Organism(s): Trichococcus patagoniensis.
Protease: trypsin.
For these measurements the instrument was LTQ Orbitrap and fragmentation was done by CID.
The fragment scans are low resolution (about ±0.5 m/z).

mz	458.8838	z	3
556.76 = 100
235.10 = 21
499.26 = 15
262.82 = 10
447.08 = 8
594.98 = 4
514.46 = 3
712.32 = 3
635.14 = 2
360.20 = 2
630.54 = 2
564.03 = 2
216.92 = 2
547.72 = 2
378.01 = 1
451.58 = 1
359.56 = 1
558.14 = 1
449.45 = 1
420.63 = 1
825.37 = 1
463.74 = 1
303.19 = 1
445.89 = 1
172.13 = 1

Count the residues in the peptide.
Length: 11 residues.

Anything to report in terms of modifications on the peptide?
No modifications to list.

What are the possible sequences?
DFDATLYMDRK [very strong]

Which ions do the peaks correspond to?
712.32,y5
825.37,y6 +L
499.26,y8^2 +AT
556.76,y9^2 +D
262.82,b2 +DF
360.20,b3-18
235.10,a2

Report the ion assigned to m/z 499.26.
Identity of m/z 499.26: y8^2 - the last 8 residues (ATLYMDRK), charge 2+.